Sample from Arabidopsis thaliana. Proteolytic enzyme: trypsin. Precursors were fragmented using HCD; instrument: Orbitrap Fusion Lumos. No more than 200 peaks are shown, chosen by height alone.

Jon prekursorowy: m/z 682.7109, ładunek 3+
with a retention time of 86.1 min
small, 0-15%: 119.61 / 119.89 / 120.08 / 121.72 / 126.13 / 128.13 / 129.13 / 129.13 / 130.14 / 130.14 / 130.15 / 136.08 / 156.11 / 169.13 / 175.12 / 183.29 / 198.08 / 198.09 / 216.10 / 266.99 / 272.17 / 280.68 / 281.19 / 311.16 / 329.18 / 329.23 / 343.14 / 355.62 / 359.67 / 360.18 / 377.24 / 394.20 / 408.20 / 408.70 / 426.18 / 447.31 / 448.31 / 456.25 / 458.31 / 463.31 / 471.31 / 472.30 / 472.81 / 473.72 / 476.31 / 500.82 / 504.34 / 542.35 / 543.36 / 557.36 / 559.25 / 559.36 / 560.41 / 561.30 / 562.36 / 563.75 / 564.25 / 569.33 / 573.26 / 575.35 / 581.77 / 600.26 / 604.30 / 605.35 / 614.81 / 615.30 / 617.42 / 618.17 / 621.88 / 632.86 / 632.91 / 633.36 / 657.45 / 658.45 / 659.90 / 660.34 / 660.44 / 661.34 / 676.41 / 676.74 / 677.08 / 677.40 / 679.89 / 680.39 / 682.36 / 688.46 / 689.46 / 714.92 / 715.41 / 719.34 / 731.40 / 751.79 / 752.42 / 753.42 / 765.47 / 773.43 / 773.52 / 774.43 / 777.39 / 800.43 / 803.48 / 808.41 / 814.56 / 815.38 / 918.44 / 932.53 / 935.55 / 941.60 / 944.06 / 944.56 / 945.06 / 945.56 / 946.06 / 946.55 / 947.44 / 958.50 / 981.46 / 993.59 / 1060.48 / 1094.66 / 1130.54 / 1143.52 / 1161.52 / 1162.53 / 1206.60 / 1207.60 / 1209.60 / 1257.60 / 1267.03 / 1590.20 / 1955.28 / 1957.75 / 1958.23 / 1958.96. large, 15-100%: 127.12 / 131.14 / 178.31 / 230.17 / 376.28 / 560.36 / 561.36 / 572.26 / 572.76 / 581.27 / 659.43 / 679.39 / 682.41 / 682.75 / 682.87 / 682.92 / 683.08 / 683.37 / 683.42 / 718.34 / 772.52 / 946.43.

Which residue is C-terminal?
K = lysine.

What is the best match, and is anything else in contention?
[TMT6plex]-GMADNPMNTILVPSK[TMT6plex]
ID confidence: 99%
Could also be: -

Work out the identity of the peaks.
reporter ion: 126.13
reporter ion: 127.12
reporter ion: 128.13
reporter ion: 129.13
reporter ion: 129.13
reporter ion: 130.14
reporter ion: 130.14
reporter ion: 130.15
reporter ion: 131.14
cleaved tag: 230.17
y3-NH3++: 272.17
y3++: 280.68
y3++ 13C: 281.19
internal NTI: 329.18
internal NPM: 343.14
y1: 376.28
y2: 463.31
y3-H2O: 542.35
y3: 560.36
y3 13C: 561.36
b4: 604.30
y4: 659.43
y4 13C: 660.44
b5: 718.34
b5 13C: 719.34
y5: 772.52
y5 13C: 773.52
a7: 918.44
b7: 946.43
b7 13C: 947.44
b8: 1060.48
b9-H2O: 1143.52
b9: 1161.52
b9 13C: 1162.53

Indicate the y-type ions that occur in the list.
y1, y2, y3, y4 and y5.

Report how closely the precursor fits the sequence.
Theoretical m/z 682.7091; mass error +2.6 ppm.